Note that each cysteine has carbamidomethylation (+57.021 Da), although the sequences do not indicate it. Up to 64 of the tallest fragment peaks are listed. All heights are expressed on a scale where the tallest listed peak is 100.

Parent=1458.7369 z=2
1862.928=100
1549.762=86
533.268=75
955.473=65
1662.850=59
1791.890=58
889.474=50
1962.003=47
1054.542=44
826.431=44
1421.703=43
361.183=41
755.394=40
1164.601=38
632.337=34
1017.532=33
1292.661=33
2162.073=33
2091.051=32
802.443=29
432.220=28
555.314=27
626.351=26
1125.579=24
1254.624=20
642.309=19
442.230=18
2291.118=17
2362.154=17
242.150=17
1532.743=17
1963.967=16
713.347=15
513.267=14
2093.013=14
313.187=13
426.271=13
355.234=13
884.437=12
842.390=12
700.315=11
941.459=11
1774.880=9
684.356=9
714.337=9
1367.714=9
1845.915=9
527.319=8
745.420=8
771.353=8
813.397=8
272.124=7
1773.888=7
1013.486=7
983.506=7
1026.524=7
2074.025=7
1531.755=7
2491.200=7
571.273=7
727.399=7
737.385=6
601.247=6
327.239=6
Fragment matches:
- 1862.928: y17
- 1549.762: y14
- 533.268: y5
- 955.473: b10
- 1662.850: y15
- 1791.890: y16
- 889.474: y9
- 1962.003: y18
- 1054.542: b11
- 826.431: b9
- 1421.703: y13
- 361.183: y3
- 755.394: b8
- 1164.601: y11
- 632.337: y6
- 1017.532: y10
- 1292.661: y12
- 2162.073: y20
- 2091.051: y19
- 802.443: y8
- 432.220: y4
- 555.314: b6
- 626.351: b7
- 1125.579: b12
- 1254.624: b13
- 442.230: int AEIQ
- 2291.118: y21
- 2362.154: y22
- 242.150: b3
- 1532.743: y14-NH3
- 426.271: b5
- 355.234: b4
- 1774.880: y16-H2O isotope
- 1367.714: b14
- 1845.915: y17-NH3
- 527.319: a6
- 745.420: y7
- 272.124: int AEA
- 1773.888: y16-H2O
- 2074.025: y19-NH3
- 1531.755: y14-H2O
- 2491.200: y23
- 727.399: a8
- 737.385: b8-H2O
- 327.239: a4
Top candidate: AGIIAEAEAEVAEIQEQFQSGLVTAGER (confident)
Modifications: none; Mass error: +2.7 ppm; Intensity explained: 87%; Source protein: DNA-directed RNA polymerase subunit beta' (rpoC, Q7N9A3); Protein's organism: Photorhabdus laumondii; Residues whose order the peaks leave open: A1-I3, G26-R28

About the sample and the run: The biological source of the sample is Photorhabdus laumondii. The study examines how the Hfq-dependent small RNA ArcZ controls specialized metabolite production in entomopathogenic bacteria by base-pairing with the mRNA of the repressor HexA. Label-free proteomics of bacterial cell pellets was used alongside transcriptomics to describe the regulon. Peptides were generated by digestion with trypsin. Instrument | Q Exactive.